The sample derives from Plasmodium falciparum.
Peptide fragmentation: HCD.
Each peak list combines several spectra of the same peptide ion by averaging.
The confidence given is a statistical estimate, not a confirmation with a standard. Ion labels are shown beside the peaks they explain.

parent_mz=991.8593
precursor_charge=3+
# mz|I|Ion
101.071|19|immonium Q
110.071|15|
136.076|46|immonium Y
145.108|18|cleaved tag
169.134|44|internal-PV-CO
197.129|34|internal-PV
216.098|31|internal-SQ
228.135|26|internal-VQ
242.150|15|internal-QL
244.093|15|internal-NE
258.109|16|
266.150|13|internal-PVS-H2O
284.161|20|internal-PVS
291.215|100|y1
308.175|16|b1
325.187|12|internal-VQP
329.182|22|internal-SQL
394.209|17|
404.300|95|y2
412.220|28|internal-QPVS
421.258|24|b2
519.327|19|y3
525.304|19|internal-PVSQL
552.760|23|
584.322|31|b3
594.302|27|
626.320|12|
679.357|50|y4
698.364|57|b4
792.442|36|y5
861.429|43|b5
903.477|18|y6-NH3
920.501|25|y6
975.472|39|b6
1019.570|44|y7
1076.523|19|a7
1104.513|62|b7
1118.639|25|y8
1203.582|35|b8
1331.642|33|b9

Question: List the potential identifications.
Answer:
1) [iTRAQ4plex]-YLYNYNEVQPVSQLVVQIC[Carbamidomethyl]DIK[iTRAQ4plex] (prob. 99%)

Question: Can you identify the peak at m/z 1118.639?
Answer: Ion y8 is the peak at m/z 1118.639: the last 8 residues (VVQICDIK), charge 1+.

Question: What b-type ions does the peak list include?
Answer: b1, b2, b3, b4, b5, b6, b7, b8 and b9.

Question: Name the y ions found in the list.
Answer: y1, y2, y3, y4, y5, y6, y7 and y8.